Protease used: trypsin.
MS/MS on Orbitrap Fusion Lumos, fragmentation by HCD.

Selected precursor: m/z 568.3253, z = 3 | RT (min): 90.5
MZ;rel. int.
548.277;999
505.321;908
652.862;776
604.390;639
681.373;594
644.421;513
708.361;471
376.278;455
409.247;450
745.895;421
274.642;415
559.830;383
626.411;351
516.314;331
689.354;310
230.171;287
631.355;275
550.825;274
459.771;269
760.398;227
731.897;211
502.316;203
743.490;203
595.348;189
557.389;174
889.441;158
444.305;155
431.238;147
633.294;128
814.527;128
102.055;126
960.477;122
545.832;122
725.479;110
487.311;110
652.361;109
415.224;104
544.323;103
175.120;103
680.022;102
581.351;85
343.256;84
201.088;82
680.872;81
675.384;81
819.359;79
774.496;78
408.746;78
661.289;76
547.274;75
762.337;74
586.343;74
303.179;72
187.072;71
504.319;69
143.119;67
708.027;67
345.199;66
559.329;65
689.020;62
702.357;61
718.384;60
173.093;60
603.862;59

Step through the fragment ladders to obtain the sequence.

Taking the precursor at m/z 568.3253 with its charge of 3+, we get a neutral mass of 1701.954 Da.

y ions read from the C-terminal end; the starting point is water plus a proton (19.018):
y1 175.120: +156.102 = R
y2 303.179: +128.059 = Q
y3 431.238: +128.059 = Q
y4 544.323: +113.085 = L/I
y5 631.355: +87.032 = S
y6 760.398: +129.043 = E
y7 889.441: +129.043 = E
y8 960.477: +71.036 = A
From the final y ion to the full peptide (MH+): 742.48 = unidentified residues

b ions, from the N-terminus, starting at a proton (1.007):
b1 343.256: +342.249 = L/I with the terminal +229.16
b2 444.305: +101.049 = T
b3 557.389: +113.084 = L/I
b4 644.421: +87.032 = S
b5 743.490: +99.069 = V
b6 814.527: +71.037 = A

The peptide [TMT6plex]-ITLSVAEESIQQR is the match, with a theoretical mass of 1701.946 Da. The steps do not tell L from I, so the letters chosen there are not shown by the ladders.

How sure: 99%
Marked peaks:
  102.055 immonium E
  175.120 y1
  230.171 intact tag
  303.179 y2
  343.256 b1
  431.238 y3
  444.305 b2
  544.323 y4
  557.389 b3
  626.411 b4-H2O
  631.355 y5
  644.421 b4
  725.479 b5-H2O
  743.490 b5
  760.398 y6
  814.527 b6
  889.441 y7
  960.477 y8